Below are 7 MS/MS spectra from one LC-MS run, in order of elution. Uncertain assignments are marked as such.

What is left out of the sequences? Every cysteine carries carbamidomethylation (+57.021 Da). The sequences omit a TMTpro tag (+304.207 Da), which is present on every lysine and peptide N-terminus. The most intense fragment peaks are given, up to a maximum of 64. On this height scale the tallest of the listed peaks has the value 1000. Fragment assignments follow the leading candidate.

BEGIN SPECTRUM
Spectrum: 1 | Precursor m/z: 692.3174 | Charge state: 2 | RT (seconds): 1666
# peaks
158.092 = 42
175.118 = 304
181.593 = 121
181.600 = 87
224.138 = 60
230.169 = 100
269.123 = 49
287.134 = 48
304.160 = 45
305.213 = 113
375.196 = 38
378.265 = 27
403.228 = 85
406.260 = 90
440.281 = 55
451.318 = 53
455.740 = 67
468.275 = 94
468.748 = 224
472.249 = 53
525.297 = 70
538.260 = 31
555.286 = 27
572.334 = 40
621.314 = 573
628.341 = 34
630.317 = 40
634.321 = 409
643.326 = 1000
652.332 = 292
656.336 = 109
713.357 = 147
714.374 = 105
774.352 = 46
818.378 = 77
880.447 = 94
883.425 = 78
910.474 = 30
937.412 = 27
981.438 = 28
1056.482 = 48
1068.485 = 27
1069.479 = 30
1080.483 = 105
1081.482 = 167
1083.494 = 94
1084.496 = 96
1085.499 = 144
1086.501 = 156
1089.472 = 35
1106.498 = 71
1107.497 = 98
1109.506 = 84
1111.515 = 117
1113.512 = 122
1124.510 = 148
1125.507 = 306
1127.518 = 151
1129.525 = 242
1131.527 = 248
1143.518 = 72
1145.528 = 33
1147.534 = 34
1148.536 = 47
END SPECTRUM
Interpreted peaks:
y1-NH3 158.092
y1 175.118
y2-NH3 287.134
y2 304.160
tag ion 305.213
y3 403.228
a1 440.281
b1 468.275
y4-H3PO4 472.249
b2 525.297
a3 628.341
y6-H3PO4 630.317
precursor-H3PO4 2+ 643.326
b3 656.336
b4 713.357
y8-H3PO4 818.378
b6-H3PO4 883.425
Best hit: YGMGTS(+79.97)VER
How sure: fairly high
Calculated monoisotopic mass: 1382.6226 Da; Share of listed intensity explained: 31%; Bonds covered: 7 of 8; Order not fixed by the main ion series: T5-S6

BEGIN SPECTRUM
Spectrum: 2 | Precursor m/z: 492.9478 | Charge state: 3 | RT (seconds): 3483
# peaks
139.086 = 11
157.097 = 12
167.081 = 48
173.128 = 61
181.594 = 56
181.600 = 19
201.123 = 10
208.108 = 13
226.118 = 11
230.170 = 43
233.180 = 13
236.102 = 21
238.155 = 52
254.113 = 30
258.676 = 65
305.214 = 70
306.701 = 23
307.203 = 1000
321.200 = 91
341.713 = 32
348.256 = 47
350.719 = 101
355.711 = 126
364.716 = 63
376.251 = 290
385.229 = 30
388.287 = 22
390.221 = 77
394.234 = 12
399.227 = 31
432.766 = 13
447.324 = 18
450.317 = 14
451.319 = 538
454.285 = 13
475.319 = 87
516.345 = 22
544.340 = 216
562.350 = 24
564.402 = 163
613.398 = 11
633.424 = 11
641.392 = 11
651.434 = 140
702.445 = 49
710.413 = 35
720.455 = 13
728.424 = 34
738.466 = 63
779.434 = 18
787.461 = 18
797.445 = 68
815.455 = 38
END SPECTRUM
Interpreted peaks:
internal SL-CO 173.128
internal SL 201.123
tag ion 305.214
a1 348.256
b1 376.251
a2 447.324
y1 451.319
b2 475.319
b3-H3PO4 544.340
y2 564.402
y3-H2O 633.424
b4-H3PO4 641.392
y3 651.434
y4-H2O 720.455
b5-H3PO4 728.424
y4 738.466
b6-H3PO4 815.455
Best hit: AVS(+79.97)PSSLK
How sure: high
Calculated monoisotopic mass: 1475.8246 Da; Share of listed intensity explained: 44%; Bonds covered: 6 of 7; Order not fixed by the main ion series: S3-P4

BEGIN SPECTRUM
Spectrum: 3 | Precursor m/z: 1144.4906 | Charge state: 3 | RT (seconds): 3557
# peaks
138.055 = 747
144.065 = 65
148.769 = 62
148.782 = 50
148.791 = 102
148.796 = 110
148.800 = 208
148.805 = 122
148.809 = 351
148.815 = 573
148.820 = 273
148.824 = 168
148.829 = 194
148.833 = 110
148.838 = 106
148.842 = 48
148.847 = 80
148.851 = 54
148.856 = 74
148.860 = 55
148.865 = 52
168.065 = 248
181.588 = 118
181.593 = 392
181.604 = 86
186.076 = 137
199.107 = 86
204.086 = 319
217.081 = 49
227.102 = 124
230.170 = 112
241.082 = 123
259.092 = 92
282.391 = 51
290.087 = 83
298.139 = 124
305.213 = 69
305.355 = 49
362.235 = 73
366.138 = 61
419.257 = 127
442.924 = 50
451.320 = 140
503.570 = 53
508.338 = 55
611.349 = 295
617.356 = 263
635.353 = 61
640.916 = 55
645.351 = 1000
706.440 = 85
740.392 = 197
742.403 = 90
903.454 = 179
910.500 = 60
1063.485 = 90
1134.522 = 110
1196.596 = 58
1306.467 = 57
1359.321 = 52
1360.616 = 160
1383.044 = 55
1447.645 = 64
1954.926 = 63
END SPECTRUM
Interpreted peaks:
internal PEA 298.139
tag ion 305.213
b1 362.235
b2 419.257
y1 451.320
y2 611.349
a4 617.356
b4 645.351
y3 740.392
b5 742.403
y4 903.454
b7 910.500
y5 1063.485
y6 1134.522
y8 1360.616
y9 1447.645
Best hit: GGPEPPAS(+79.97)SEM(+15.99)DDNSLSPEACYECK
How sure: low
Other contenders: GGPEPPASS(+79.97)EM(+15.99)DDNSLSPEACYECK (very low); GGPEPPASSEM(+15.99)DDNS(+79.97)LSPEACYECK (very low); GGPEPPASSEM(+15.99)DDNSLS(+79.97)PEACYECK (very low)

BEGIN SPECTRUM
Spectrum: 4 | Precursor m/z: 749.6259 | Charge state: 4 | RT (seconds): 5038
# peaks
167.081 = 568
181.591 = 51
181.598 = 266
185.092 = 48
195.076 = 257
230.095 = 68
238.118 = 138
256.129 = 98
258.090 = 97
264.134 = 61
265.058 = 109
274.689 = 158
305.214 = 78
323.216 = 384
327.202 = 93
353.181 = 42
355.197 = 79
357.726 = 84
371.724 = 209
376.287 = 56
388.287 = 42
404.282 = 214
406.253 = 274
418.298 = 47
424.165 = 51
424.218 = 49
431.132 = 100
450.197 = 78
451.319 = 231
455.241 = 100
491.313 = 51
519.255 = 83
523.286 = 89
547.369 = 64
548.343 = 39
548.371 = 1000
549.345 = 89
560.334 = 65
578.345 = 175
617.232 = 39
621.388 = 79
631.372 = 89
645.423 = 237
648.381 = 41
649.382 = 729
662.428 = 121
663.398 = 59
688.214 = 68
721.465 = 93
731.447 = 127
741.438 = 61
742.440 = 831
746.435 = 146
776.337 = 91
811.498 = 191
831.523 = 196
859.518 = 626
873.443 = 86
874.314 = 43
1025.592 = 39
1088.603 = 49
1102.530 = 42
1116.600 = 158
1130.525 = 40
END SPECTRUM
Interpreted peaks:
internal PS-H2O 167.081
internal PS 185.092
internal PC-CO 230.095
internal SAP-H2O 238.118
internal SAP 256.129
internal PC 258.090
internal PS(+79.97) 265.058
y2 2+ 274.689
tag ion 305.214
y3 2+ 323.216
internal PAPS 353.181
internal PSAV 355.197
y4-H3PO4 2+ 357.726
a1 376.287
b1 404.282
y5-H3PO4 2+ 406.253
internal PAPSA 424.218
y1 451.319
y5 2+ 455.241
b2 491.313
internal PAPSAV 523.286
y2 548.371
b3-H2O 560.334
b3 578.345
internal PSPS(+79.97)PA 617.232
a4 621.388
b4-H2O 631.372
y3 645.423
b4 649.382
b5 746.435
y5-H3PO4 811.498
a6 831.523
b6 859.518
a8 1088.603
b8 1116.600
Best hit: VSSAPIPCPSPS(+79.97)PAPSAVPS(+79.97)PPK
How sure: low
Other contenders: VSSAPIPCPS(+79.97)PSPAPSAVPS(+79.97)PPK (very low); VSSAPIPCPSPSPAPS(+79.97)AVPS(+79.97)PPK (very low)

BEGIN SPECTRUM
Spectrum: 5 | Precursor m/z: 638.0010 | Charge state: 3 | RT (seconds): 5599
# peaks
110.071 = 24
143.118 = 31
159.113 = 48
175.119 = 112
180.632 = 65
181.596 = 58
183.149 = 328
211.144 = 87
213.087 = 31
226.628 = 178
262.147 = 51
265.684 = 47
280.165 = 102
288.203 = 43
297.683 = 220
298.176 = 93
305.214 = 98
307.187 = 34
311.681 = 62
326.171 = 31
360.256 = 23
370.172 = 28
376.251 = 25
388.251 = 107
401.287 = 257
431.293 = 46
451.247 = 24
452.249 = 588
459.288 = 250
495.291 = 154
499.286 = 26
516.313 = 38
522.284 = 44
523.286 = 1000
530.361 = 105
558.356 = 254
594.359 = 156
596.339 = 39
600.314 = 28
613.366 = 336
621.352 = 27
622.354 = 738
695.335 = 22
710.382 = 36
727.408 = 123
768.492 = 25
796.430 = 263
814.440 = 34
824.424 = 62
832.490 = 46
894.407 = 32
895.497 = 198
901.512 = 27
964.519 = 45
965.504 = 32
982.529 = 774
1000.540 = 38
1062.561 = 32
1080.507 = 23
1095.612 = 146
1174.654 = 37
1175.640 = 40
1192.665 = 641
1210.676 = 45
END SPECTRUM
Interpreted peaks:
y1 175.119
internal PI-CO 183.149
internal PI 211.144
internal PD 213.087
internal PIS-H2O 280.165
y2 288.203
internal PIS 298.176
tag ion 305.214
y5 2+ 307.187
internal PDL 326.171
y3 401.287
b1 452.249
b2-CH4SO 459.288
a2 495.291
y4-NH3 499.286
y4 516.313
b2 523.286
b3-CH4SO 558.356
a3 594.359
y5-NH3 596.339
y5 613.366
b3 622.354
y6-NH3 710.382
y6 727.408
b5-CH4SO 768.492
y7-H3PO4 796.430
b5 832.490
y7 894.407
y8-H3PO4 895.497
b6-H2O 901.512
y9-H3PO4 982.529
y9 1080.507
y10-H3PO4 1095.612
y11-H3PO4 1192.665
Best hit: M(+15.99)AVPISVS(+79.97)NPDLLR
How sure: high
Calculated monoisotopic mass: 1910.9861 Da; Share of listed intensity explained: 81%; Bonds covered: 11 of 13; Order not fixed by the main ion series: P4-I5, S6-V7

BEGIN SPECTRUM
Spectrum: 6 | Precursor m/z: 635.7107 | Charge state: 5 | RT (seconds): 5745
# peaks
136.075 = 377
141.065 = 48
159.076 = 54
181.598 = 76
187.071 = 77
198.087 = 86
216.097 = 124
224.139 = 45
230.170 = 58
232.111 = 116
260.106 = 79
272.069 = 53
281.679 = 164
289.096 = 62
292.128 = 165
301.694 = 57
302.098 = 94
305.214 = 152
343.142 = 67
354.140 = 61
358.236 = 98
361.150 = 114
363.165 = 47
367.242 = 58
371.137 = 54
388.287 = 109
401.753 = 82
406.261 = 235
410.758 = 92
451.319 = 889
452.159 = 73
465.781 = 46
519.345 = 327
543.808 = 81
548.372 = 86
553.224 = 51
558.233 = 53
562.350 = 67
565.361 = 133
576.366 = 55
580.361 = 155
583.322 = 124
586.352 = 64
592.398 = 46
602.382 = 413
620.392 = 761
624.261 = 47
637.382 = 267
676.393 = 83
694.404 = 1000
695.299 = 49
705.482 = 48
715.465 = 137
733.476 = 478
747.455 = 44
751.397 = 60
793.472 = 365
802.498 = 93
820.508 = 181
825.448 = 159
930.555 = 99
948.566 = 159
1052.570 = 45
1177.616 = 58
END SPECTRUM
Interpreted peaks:
immonium Y 136.075
internal AD-CO 159.076
internal AD 187.071
internal SQ-H2O 198.087
internal SQ 216.097
internal CV-CO 232.111
internal CV 260.106
y2-H2O 2+ 281.679
internal QC 289.096
internal YQ 292.128
internal ADD 302.098
tag ion 305.214
internal AYQ 363.165
b1 406.261
y1 451.319
internal YQC 452.159
b2 519.345
y2-H2O 562.350
y2 580.361
a3 592.398
b3-H2O 602.382
b3 620.392
y3 637.382
y4-H2O 676.393
y4 694.404
a4 705.482
b4-H2O 715.465
b4 733.476
y5 793.472
b5-H2O 802.498
b5 820.508
b6-H2O 930.555
b6 948.566
y7 1052.570
b8-H3PO4 1177.616
Best hit: TLTISQCS(+79.97)LADDAAYQCVVGGEK
How sure: fairly high
Calculated monoisotopic mass: 3173.5271 Da; Share of listed intensity explained: 78%; Bonds covered: 12 of 22; Order not fixed by the main ion series: C7-Q16, C17-V18

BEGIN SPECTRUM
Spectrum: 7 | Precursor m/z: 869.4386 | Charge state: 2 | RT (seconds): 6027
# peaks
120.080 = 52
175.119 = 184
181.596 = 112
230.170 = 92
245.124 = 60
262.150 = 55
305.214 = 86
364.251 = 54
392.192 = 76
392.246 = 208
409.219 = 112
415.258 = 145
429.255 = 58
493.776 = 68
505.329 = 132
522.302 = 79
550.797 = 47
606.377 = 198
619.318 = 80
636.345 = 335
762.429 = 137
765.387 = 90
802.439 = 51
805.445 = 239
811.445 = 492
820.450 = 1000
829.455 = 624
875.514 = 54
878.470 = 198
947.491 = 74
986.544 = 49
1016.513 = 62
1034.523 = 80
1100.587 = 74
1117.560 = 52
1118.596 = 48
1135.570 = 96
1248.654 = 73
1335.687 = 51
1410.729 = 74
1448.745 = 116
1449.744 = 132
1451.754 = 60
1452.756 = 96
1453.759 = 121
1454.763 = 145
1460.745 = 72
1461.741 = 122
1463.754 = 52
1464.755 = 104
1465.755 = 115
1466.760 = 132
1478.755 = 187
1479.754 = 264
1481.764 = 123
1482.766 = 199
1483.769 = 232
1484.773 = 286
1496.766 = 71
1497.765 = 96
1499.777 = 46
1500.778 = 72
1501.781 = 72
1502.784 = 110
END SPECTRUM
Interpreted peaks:
immonium F 120.080
y1 175.119
y2-NH3 245.124
y2 262.150
tag ion 305.214
a1 364.251
y3-NH3 392.192
b1 392.246
y3 409.219
b2 505.329
y4 522.302
b3 606.377
y5-NH3 619.318
y5 636.345
b5-H3PO4 762.429
y6 765.387
precursor-H3PO4 2+ 820.450
b6-H3PO4 875.514
y7 878.470
y8-H3PO4 947.491
y9-H3PO4 1034.523
b8-H3PO4 1118.596
y10-H3PO4 1135.570
y11-H3PO4 1248.654
Best hit: SLTSS(+79.97)LENIFSR
How sure: fairly high
Calculated monoisotopic mass: 1736.8671 Da; Share of listed intensity explained: 40%; Bonds covered: 10 of 11; Order not fixed by the main ion series: S4-S5

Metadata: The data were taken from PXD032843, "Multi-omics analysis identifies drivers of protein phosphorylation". Organism(s): Mus musculus. Experimental condition: strain: Collaborative Cross strains (mixed in multiplex); material: heart; treatment: fasted 6 hours; extract: Fe-NTA phosphopeptide enrichment; multiplexed samples: male and female mice of 58 Collaborative Cross strains plus pooled reference. Enzyme used for proteolysis: trypsin. Peptides were fragmented with HCD.